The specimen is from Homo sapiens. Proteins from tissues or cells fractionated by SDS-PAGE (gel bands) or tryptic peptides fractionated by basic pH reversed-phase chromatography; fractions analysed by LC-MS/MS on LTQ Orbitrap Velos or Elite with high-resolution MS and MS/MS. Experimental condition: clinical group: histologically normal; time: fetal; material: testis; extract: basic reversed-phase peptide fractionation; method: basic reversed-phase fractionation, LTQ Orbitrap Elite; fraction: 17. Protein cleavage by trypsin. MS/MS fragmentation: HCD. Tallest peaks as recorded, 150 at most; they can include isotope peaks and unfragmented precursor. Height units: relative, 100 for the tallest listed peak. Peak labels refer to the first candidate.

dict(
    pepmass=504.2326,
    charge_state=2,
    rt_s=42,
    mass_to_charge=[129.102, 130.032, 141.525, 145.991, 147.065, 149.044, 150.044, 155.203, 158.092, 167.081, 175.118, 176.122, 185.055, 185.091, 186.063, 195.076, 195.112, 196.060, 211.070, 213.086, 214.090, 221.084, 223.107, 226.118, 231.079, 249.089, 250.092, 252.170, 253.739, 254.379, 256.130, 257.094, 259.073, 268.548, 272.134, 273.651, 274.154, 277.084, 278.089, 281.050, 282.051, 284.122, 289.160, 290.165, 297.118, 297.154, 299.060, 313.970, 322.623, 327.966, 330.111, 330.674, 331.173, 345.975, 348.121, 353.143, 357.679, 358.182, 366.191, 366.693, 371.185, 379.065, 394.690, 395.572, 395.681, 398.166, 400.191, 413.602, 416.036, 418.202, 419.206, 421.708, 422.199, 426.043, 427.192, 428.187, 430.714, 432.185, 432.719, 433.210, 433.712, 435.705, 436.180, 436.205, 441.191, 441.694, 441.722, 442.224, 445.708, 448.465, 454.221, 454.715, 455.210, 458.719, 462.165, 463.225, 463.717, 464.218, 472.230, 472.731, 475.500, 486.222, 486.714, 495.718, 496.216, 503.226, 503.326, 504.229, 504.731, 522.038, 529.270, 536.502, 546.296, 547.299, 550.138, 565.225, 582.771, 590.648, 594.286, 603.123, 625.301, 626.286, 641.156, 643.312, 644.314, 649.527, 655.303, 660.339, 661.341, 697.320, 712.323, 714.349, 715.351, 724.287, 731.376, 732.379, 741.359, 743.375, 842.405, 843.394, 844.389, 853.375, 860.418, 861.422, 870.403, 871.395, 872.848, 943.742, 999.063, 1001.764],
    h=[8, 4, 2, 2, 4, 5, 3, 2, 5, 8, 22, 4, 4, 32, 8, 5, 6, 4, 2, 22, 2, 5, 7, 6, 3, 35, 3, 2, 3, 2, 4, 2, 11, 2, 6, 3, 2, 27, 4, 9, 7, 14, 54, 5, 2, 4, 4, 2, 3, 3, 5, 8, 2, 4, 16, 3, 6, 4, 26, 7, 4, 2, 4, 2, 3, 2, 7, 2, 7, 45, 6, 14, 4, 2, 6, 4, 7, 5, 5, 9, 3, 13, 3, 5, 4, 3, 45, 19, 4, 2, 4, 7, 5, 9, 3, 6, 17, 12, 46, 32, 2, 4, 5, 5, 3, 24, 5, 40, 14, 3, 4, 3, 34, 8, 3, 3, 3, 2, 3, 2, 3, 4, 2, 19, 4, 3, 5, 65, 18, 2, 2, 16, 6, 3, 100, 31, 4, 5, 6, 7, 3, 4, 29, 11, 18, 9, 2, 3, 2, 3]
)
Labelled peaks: 175.118 -> y1 +R, 289.160 -> y2 +N, 418.202 -> y3 +E, 546.296 -> y4 +K, 273.651 -> y4²⁺, 660.339 -> y5 +N, 330.674 -> y5²⁺, 731.376 -> y6 +A, 366.191 -> y6²⁺, 860.418 -> y7 +E, 430.714 -> y7²⁺, 277.084 -> b2 +M[Oxidation]E, 348.121 -> b3 +A, 462.165 -> b4 +N, 158.092 -> y1-NH3, 272.134 -> y2-NH3, 400.191 -> y3-H2O, 529.270 -> y4-NH3, 643.312 -> y5-NH3, 714.349 -> y6-NH3, 357.679 -> y6-NH3²⁺, 842.405 -> y7-H2O, 843.394 -> y7-NH3, 421.708 -> y7-H2O²⁺, 422.199 -> y7-NH3²⁺, 213.086 -> b2-CH4SO, 259.073 -> b2-H2O, 284.122 -> b3-CH4SO, 330.111 -> b3-H2O, 398.166 -> b4-CH4SO, 655.303 -> b6-CH4SO, 249.089 -> a2, 472.230 -> parent-CH4SO²⁺, 495.718 -> parent-NH3²⁺, 504.229 -> parent²⁺, 176.122 -> y1 M+1, 214.090 -> b2-CH4SO M+1, 250.092 -> a2 M+1, 278.089 -> b2 M+1, 290.165 -> y2 M+1, 331.173 -> y5²⁺ M+1, 358.182 -> y6-NH3²⁺ M+1, 366.693 -> y6²⁺ M+1, 419.206 -> y3 M+1, 472.731 -> parent-CH4SO²⁺ M+1, 496.216 -> parent-NH3²⁺ M+1, 504.731 -> parent²⁺ M+1, 547.299 -> y4 M+1, 644.314 -> y5-NH3 M+1, 661.341 -> y5 M+1, 715.351 -> y6-NH3 M+1, 732.379 -> y6 M+1, 861.422 -> y7 M+1
Putative IDs: {"M[Oxidation]EANKENR": "secure"}
PTMs: oxidation on M1
Monoisotopic mass: 1006.4502 Da
Error: +0.4 ppm
Cleavages seen: 7 of 7
Measured neutral mass: 1006.451 Da
Residues whose order the peaks leave open: none